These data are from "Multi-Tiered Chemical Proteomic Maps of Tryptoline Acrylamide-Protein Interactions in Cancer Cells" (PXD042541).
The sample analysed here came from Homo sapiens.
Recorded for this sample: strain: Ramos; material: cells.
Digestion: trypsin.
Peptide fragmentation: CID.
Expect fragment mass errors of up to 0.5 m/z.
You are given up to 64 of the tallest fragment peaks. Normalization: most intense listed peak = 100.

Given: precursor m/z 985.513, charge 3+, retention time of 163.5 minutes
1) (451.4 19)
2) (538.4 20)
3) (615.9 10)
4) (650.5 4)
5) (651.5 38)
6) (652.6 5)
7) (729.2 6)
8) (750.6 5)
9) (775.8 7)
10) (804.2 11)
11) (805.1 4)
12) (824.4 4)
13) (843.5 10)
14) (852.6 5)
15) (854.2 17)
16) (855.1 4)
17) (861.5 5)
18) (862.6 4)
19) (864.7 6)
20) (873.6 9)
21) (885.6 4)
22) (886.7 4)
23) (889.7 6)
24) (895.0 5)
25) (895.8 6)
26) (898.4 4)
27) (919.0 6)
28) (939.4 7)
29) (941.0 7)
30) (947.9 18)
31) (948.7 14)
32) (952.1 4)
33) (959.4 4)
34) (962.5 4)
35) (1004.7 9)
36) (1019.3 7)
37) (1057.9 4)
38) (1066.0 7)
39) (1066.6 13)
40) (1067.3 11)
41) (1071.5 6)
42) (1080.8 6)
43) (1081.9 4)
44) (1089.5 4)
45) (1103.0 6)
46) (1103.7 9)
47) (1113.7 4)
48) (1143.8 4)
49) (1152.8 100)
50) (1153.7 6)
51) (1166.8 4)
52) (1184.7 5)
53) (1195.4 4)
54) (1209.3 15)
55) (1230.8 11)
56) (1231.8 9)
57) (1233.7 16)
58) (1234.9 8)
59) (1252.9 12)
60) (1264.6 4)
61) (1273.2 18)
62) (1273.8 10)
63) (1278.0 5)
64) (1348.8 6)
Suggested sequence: FYVPPTQEDGVDPVEAFAQNVLSK(+304.21) (fairly confident, 90%)
Modifications: a TMTpro tag on K24
Calculated mass: 2953.5034 Da
Explained intensity: 46%
Backbone bonds with an ion: 8 of 23
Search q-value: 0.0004
Protein: FACT complex subunit SSRP1 (SSRP1, Q08945)
Protein's organism: Homo sapiens
Precursor neutral mass: 2953.517 Da
Stretches of unproven order: F1-V3, P4-E8, D9-V11, P13-N20
Fragment annotation:
1) (451.4 19) (y1)
2) (538.4 20) (y2)
3) (615.9 10) (?)
4) (650.5 4) (?)
5) (651.5 38) (y3)
6) (652.6 5) (y3 13C)
7) (729.2 6) (?)
8) (750.6 5) (y4)
9) (775.8 7) (?)
10) (804.2 11) (y12^2)
11) (805.1 4) (?)
12) (824.4 4) (?)
13) (843.5 10) (?)
14) (852.6 5) (?)
15) (854.2 17) (?)
16) (855.1 4) (?)
17) (861.5 5) (y13^2)
18) (862.6 4) (?)
19) (864.7 6) (?)
20) (873.6 9) (?)
21) (885.6 4) (?)
22) (886.7 4) (?)
23) (889.7 6) (?)
24) (895.0 5) (?)
25) (895.8 6) (?)
26) (898.4 4) (?)
27) (919.0 6) (?)
28) (939.4 7) (?)
29) (941.0 7) (?)
30) (947.9 18) (?)
31) (948.7 14) (?)
32) (952.1 4) (?)
33) (959.4 4) (?)
34) (962.5 4) (b8)
35) (1004.7 9) (?)
36) (1019.3 7) (?)
37) (1057.9 4) (?)
38) (1066.0 7) (?)
39) (1066.6 13) (?)
40) (1067.3 11) (?)
41) (1071.5 6) (?)
42) (1080.8 6) (?)
43) (1081.9 4) (?)
44) (1089.5 4) (?)
45) (1103.0 6) (?)
46) (1103.7 9) (?)
47) (1113.7 4) (?)
48) (1143.8 4) (?)
49) (1152.8 100) (b21^2)
50) (1153.7 6) (?)
51) (1166.8 4) (?)
52) (1184.7 5) (?)
53) (1195.4 4) (?)
54) (1209.3 15) (b22^2)
55) (1230.8 11) (?)
56) (1231.8 9) (?)
57) (1233.7 16) (b11)
58) (1234.9 8) (b11 13C)
59) (1252.9 12) (b23^2)
60) (1264.6 4) (?)
61) (1273.2 18) (y21^2)
62) (1273.8 10) (?)
63) (1278.0 5) (?)
64) (1348.8 6) (b12)